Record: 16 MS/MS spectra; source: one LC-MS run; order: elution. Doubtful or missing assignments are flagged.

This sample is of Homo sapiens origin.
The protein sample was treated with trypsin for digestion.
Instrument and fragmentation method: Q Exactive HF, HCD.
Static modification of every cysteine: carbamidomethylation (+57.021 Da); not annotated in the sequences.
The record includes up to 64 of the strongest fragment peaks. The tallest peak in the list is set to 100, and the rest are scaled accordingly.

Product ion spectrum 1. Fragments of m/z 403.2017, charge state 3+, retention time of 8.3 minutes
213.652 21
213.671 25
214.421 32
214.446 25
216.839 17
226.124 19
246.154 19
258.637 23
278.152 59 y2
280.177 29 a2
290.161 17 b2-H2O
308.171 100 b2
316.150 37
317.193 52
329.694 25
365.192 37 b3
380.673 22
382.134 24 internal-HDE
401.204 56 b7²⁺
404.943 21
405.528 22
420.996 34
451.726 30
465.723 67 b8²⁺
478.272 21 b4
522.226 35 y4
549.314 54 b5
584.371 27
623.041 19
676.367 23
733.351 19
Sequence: K[Acetyl]HGLAHDEMK (very strong)
Calculated mass: 1206.5815 Da; Precursor mass error: +1.4 ppm; Explained intensity: 49%; Protein: Thyroid hormone receptor-associated protein 3 (THRAP3, Q9Y2W1); Observed mass: 1206.583 Da

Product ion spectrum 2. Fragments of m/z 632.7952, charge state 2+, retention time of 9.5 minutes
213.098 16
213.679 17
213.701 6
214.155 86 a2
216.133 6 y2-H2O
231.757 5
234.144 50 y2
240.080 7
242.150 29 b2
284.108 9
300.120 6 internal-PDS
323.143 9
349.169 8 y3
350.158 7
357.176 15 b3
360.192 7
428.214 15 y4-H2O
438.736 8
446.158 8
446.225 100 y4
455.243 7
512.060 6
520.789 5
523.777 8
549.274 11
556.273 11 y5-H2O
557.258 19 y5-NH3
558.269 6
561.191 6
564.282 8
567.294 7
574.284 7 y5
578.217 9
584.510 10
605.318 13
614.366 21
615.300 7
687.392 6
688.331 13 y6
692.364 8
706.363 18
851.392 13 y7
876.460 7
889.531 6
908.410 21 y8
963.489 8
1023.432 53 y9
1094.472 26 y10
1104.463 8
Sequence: K[Acetyl]ADGYNQPDSK (very strong)
Calculated mass: 1263.5731 Da; Precursor mass error: +2.1 ppm; Explained intensity: 63%; Observed mass: 1263.576 Da

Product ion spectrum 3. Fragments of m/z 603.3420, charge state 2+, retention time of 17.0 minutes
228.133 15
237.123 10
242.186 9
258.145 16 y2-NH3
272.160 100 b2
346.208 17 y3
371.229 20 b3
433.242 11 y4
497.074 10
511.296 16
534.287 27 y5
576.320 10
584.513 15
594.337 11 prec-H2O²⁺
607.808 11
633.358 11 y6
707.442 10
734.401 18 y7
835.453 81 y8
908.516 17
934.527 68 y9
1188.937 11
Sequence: TK[Acetyl]VTTVTSAQK (very strong)
Calculated mass: 1204.6663 Da; Precursor mass error: +2.6 ppm; Explained intensity: 74%; Protein: KAT8 regulatory NSL complex subunit 3 (KANSL3, Q9P2N6); Observed mass: 1204.669 Da

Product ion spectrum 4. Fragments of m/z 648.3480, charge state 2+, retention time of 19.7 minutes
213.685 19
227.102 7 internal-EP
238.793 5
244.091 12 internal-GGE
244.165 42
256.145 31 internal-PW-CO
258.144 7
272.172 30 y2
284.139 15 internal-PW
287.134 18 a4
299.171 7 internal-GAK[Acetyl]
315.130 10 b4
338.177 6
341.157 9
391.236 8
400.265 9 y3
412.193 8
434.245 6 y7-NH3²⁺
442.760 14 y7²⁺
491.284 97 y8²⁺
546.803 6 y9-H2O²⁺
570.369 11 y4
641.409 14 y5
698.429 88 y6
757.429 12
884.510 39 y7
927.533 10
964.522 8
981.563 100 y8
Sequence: AGGEPWGAK[Acetyl]KPR (strong); else AGGEPWGAKK[Acetyl]PR (very weak)
Calculated mass: 1294.6782 Da; Precursor mass error: +2.5 ppm; Explained intensity: 79%; Protein: Cell cycle and apoptosis regulator protein 2 (CCAR2, Q8N163); Observed mass: 1294.681 Da

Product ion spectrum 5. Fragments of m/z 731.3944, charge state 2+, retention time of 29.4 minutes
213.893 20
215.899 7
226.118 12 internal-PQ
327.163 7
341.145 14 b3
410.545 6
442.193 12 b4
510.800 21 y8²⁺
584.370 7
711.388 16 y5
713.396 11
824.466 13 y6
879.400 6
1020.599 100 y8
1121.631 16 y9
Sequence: DPQTPVLQTK[Acetyl]HR (strong)
Calculated mass: 1460.7736 Da; Precursor mass error: +0.5 ppm; Explained intensity: 76%; Protein: Targeting protein for Xklp2 (TPX2, Q9ULW0); Observed mass: 1460.774 Da

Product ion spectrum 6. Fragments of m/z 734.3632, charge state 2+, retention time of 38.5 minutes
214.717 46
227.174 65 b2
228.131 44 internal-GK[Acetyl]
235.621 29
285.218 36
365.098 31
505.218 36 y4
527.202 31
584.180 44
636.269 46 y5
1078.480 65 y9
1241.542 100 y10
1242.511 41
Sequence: LIYSGK[Acetyl]QMNDEK (strong)
Calculated mass: 1466.7075 Da; Precursor mass error: +2.9 ppm; Explained intensity: 58%; Protein: Ubiquitin-like protein NEDD8 (NEDD8, Q15843); Observed mass: 1466.712 Da

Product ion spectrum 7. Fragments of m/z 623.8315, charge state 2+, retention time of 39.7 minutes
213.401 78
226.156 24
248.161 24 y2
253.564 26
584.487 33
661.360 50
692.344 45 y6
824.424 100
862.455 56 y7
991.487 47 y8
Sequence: AALEK[Acetyl]SLEDTK (strong)
Calculated mass: 1245.6452 Da; Precursor mass error: +2.6 ppm; Explained intensity: 36%; Protein: Keratin, type I cytoskeletal 9 (KRT9, P35527); Observed mass: 1245.648 Da

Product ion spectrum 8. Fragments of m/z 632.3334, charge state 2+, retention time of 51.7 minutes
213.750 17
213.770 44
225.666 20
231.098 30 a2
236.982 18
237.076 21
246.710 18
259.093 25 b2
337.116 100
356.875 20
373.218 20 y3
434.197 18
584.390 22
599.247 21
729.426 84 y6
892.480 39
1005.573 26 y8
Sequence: EELYSK[Acetyl]VTPR (strong)
Calculated mass: 1262.6507 Da; Precursor mass error: +1.2 ppm; Explained intensity: 34%; Protein: Ubiquitin-associated and SH3 domain-containing protein B (UBASH3B, Q8TF42); Observed mass: 1262.652 Da

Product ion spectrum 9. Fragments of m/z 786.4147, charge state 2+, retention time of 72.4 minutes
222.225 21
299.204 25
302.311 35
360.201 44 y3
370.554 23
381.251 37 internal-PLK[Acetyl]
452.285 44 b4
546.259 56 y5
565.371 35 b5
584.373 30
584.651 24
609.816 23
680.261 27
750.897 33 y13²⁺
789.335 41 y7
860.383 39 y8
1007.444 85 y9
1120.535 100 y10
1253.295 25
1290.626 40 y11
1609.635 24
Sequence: APLK[Acetyl]IFAQDGEGQR (very strong)
Calculated mass: 1570.8104 Da; Precursor mass error: +2.9 ppm; Explained intensity: 68%; Protein: Filamin-B (FLNB, O75369); Observed mass: 1570.815 Da

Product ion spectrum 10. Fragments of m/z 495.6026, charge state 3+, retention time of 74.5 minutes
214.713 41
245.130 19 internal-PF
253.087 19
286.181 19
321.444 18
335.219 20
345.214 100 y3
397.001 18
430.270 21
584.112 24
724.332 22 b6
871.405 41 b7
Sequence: K[Acetyl]DHPFGFVAVPTK (strong)
Calculated mass: 1483.7823 Da; Precursor mass error: +2.4 ppm; Explained intensity: 50%; Protein: SUMO-conjugating enzyme UBC9 (UBE2I, P63279); Observed mass: 1483.786 Da

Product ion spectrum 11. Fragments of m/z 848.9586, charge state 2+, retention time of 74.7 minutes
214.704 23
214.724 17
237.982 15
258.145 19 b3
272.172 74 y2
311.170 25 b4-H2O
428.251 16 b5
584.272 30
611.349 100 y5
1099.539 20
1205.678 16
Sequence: AVSAVK[Acetyl]NM[Oxidation]NLPEIPR (strong)
Calculated mass: 1695.8978 Da; Precursor mass error: +2.9 ppm; Explained intensity: 66%; Protein: AP-3 complex subunit sigma-1 (AP3S1, Q92572); Observed mass: 1695.903 Da

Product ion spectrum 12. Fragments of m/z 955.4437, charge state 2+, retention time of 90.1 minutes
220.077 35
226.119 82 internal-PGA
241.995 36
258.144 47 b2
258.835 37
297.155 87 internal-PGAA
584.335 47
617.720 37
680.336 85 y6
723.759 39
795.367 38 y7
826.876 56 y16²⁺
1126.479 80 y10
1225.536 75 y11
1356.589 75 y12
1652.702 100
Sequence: SK[Acetyl]PGAAMVEMADGYAVDR (strong)
Calculated mass: 1908.8710 Da; Precursor mass error: +1.0 ppm; Explained intensity: 65%; Protein: Heterogeneous nuclear ribonucleoprotein L (HNRNPL, P14866); Observed mass: 1908.873 Da

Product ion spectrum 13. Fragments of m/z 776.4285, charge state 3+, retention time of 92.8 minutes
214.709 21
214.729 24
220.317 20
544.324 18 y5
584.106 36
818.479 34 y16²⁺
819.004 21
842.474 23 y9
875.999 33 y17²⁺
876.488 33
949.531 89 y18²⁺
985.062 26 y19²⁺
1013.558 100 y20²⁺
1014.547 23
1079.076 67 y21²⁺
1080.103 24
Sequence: VAMGAFDK[Acetyl]TRPVVAAGAVGLAQR (strong)
Calculated mass: 2326.2580 Da; Precursor mass error: +2.4 ppm; Explained intensity: 66%; Protein: Medium-chain specific acyl-CoA dehydrogenase, mitochondrial (ACADM, P11310); Observed mass: 2326.264 Da

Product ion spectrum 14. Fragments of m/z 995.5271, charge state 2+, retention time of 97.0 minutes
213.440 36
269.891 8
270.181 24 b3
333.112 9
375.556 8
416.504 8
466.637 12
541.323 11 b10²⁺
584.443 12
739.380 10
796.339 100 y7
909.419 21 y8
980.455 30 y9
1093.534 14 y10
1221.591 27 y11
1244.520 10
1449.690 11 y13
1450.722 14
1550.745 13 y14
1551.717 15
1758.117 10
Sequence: AVVK[Acetyl]TDIQIALPSGCYGR (strong)
Calculated mass: 1989.0353 Da; Precursor mass error: +2.2 ppm; Explained intensity: 62%; Protein: Deoxyuridine 5'-triphosphate nucleotidohydrolase, mitochondrial (DUT, P33316); Observed mass: 1989.040 Da

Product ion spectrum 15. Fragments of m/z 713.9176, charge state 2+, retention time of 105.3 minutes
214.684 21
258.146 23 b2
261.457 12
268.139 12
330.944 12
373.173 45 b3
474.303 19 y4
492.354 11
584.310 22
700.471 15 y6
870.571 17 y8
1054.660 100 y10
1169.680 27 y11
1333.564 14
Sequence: SK[Acetyl]DPSGLLISVIR (strong)
Calculated mass: 1425.8191 Da; Precursor mass error: +1.1 ppm; Explained intensity: 70%; Protein: Exocyst complex component 4 (EXOC4, Q96A65); Observed mass: 1425.821 Da

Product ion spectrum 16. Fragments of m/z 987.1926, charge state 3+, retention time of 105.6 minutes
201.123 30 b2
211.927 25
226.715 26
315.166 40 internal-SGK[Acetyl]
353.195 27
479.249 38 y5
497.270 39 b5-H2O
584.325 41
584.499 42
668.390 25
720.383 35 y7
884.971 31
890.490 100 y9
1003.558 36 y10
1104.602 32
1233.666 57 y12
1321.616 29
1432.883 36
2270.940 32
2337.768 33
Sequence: SLSGK[Acetyl]PSGSLGIVSNNSVETIGLLQSTSGK (weak)
Observed mass: 2958.556 Da